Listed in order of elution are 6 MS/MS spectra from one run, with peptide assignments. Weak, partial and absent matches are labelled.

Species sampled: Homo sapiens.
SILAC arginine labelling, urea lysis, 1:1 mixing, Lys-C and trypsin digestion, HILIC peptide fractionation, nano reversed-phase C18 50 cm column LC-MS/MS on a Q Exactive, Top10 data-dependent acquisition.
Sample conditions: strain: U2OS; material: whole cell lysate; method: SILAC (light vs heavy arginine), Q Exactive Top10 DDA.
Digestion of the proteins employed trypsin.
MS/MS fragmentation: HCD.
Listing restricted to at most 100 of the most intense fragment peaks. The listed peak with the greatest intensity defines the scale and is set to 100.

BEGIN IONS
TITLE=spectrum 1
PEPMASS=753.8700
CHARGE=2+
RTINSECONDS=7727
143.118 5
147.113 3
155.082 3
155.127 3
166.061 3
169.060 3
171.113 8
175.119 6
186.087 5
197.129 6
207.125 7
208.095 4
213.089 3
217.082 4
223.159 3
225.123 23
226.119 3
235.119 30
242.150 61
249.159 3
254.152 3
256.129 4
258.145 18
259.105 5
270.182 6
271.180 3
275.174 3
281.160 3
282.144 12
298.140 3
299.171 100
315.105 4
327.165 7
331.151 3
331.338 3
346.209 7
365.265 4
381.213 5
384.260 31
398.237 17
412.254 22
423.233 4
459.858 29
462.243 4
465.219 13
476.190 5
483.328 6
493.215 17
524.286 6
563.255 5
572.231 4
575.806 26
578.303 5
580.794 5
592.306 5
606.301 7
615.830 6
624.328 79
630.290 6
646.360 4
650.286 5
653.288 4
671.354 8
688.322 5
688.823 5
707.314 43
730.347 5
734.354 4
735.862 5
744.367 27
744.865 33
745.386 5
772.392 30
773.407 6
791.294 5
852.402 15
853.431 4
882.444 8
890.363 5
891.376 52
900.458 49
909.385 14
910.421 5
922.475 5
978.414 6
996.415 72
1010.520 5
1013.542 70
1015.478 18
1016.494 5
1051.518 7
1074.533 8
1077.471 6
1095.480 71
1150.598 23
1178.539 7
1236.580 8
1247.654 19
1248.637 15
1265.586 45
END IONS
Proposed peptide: GSNPHLQTFTFTR picked at isotope +1 (confidence 0.90)
Mods: none
Elemental formula: C67H100N20O20
Calculated mass: 1504.7423 Da
Bond coverage: 9 of 12
Species: Homo sapiens
Identified fragments:
- y1, 175.119
- b3, 259.105
- y3, 423.233
- int(NPHL), 462.243
- a5, 465.219
- b5-NH3, 476.190
- b5, 493.215
- y4, 524.286
- y9 2+, 575.806
- a6, 578.303
- b6, 606.301
- y10 2+, 624.328
- y5, 671.354
- b7, 734.354
- parent-H2O 2+, 744.367
- parent-NH3 2+, 744.865
- y6, 772.392
- y7-H2O, 882.444
- y7, 900.458
- y8, 1013.542
- y9, 1150.598
- y10, 1247.654

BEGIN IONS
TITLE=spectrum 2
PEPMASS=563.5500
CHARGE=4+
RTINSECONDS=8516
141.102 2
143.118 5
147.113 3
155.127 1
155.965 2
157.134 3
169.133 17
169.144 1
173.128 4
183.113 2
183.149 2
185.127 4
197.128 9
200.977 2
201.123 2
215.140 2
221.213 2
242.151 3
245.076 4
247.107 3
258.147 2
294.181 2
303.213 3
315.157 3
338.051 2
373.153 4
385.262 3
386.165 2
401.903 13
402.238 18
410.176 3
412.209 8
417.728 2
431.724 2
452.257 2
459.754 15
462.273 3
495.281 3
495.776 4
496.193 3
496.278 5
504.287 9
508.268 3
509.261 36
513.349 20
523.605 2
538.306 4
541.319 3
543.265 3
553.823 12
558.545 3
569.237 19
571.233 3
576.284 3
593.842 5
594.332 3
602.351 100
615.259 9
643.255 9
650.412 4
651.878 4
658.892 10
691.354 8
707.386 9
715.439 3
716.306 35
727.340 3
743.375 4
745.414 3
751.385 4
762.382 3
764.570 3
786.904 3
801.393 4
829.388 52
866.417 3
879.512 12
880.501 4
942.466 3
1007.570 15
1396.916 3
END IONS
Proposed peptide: (+42.01)-M(+15.99)IPC(+57.02)DFLIPVQTQHPIRK (confidence 0.99)
Mods: acetylation on the N-terminus, oxidation on M1 and carbamidomethylation on C4
Elemental formula: C101H163N27O27S2
Calculated mass: 2250.1653 Da
Precursor error: +2.5 ppm
Bond coverage: 10 of 17
Species: Homo sapiens
Identified fragments:
- y1, 147.113
- y2, 303.213
- y10 3+, 401.903
- y10 3+ isotope, 402.238
- y8-H2O 2+, 495.281
- y8-NH3 2+, 495.776
- y8 2+, 504.287
- y4, 513.349
- y9 2+, 553.823
- y10-NH3 2+, 593.842
- y10 2+, 602.351
- y5, 650.412
- y11 2+, 658.892
- int(PVQTQH), 691.354
- y12 2+, 715.439
- y7, 879.512
- y8, 1007.570

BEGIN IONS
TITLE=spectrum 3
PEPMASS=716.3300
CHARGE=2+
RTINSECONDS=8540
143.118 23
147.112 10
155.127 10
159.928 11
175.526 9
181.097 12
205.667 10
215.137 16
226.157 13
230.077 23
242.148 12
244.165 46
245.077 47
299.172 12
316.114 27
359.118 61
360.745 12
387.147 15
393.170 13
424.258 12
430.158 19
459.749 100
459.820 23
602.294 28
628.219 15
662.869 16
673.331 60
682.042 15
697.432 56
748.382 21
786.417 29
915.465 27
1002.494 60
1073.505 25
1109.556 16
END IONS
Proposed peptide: (+43.01)-ADEASELAC(+57.02)PTPK (confidence 0.90)
Mods: carbamylation on the N-terminus and carbamidomethylation on C9
Elemental formula: C58H94N16O24S
Calculated mass: 1430.6348 Da
Precursor error: +7.5 ppm
Bond coverage: 9 of 12
Species: Homo sapiens
Identified fragments:
- y1, 147.112
- y2-H2O, 226.157
- b2, 230.077
- y2, 244.165
- int(DE), 245.077
- int(DEA), 316.114
- b3, 359.118
- y4-H2O, 424.258
- b4, 430.158
- y5, 602.294
- b6-H2O, 628.219
- y6, 673.331
- y7, 786.417
- y8, 915.465
- y9, 1002.494

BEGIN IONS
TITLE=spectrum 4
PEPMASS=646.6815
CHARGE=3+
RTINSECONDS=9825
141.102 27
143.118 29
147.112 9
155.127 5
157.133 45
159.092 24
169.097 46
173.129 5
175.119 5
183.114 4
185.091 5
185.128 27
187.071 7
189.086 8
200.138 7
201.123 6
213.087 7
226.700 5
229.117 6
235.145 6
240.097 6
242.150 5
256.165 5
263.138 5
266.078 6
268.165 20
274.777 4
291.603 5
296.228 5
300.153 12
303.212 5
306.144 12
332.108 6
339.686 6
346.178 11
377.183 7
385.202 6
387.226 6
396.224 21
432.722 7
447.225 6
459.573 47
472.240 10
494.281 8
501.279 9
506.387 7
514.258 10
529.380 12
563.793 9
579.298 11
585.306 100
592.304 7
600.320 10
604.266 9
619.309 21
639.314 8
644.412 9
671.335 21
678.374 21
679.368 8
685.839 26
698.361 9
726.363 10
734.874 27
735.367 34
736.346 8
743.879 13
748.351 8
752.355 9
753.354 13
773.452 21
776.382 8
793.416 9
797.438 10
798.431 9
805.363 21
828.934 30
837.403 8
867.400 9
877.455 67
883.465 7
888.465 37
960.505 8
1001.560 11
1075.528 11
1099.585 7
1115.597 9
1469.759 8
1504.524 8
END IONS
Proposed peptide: ALPAVQ(+0.98)QNNLDEDLIRK (confidence 0.35); else ALPAVQQN(+0.98)NLDEDLIRK (confidence 0.35); else ALPAVQQ(+0.98)NNLDEDLIRK (confidence 0.25)
The peaks do not settle the modification site.
Species: Homo sapiens
Identified fragments under the best match:
- y1, 147.112
- a2, 157.133
- b2, 185.128
- y3-NH3 2+, 200.138
- int(PAV), 268.165
- int(AVQ(+0.98)), 300.153
- y2, 303.212
- y6 2+, 387.226
- y8 2+, 501.279
- y4, 529.380
- y15 3+, 585.306
- y5, 644.412
- y11 2+, 679.368
- y12-H2O 2+, 734.874
- y12-NH3 2+, 735.367
- y12 2+, 743.879
- y6, 773.452
- y13 2+, 793.416
- y14 2+, 828.934
- y15 2+, 877.455
- y7, 888.465
- y8, 1001.560
- y9, 1115.597

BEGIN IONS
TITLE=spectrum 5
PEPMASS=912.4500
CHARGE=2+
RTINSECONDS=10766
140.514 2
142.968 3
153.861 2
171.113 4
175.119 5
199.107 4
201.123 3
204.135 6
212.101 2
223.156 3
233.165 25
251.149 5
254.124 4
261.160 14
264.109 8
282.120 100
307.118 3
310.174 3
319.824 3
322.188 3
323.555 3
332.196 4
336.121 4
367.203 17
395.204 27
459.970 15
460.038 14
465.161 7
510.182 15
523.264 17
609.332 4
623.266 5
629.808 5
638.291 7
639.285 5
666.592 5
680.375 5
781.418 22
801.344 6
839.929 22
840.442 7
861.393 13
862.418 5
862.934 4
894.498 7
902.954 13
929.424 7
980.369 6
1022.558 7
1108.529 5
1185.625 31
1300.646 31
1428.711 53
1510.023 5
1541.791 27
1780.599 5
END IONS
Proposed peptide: SGHIQDYQITASSIFR picked at isotope +1 (confidence 0.90)
Mods: none
Elemental formula: C80H123N23O26
Calculated mass: 1821.9010 Da
Bond coverage: 12 of 15
Species: Homo sapiens
Identified fragments:
- y1, 175.119
- int(SI), 201.123
- int(HI-CO), 223.156
- int(IF-CO), 233.165
- int(HI), 251.149
- a3, 254.124
- int(IF), 261.160
- b3-H2O, 264.109
- b3, 282.120
- y2, 322.188
- b4, 395.204
- b5, 523.264
- y5, 609.332
- b6, 638.291
- y6, 680.375
- y7, 781.418
- b7, 801.344
- y14 2+, 839.929
- y8, 894.498
- parent-H2O 2+, 902.954
- b8, 929.424
- y9, 1022.558
- y10, 1185.625
- y11, 1300.646
- y12, 1428.711
- y13, 1541.791

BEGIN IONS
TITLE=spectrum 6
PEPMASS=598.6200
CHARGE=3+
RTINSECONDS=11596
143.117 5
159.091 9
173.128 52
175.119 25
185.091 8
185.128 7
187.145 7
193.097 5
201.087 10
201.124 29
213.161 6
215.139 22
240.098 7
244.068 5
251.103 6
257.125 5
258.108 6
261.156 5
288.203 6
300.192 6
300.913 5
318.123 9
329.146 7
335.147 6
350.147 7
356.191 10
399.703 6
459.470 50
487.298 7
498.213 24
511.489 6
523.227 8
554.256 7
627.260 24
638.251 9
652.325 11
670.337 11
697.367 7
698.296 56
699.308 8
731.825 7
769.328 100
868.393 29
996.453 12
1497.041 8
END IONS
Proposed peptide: ELAQ(+0.98)QVQQVAAEYC(+57.02)R (confidence 0.50); else ELAQQ(+0.98)VQQVAAEYC(+57.02)R (confidence 0.50)
The peaks do not settle the modification site.
Species: Homo sapiens
Identified fragments under the best match:
- y1, 175.119
- int(LA), 185.128
- int(AQ(+0.98)), 201.087
- a2, 215.139
- int(QQ), 257.125
- int(Q(+0.98)Q), 258.108
- y2-NH3, 318.123
- int(AQ(+0.98)Q), 329.146
- y2, 335.147
- int(QVQ), 356.191
- y3, 498.213
- y4, 627.260
- b6-H2O, 652.325
- b6, 670.337
- y5, 698.296
- y6, 769.328
- y7, 868.393
- y8, 996.453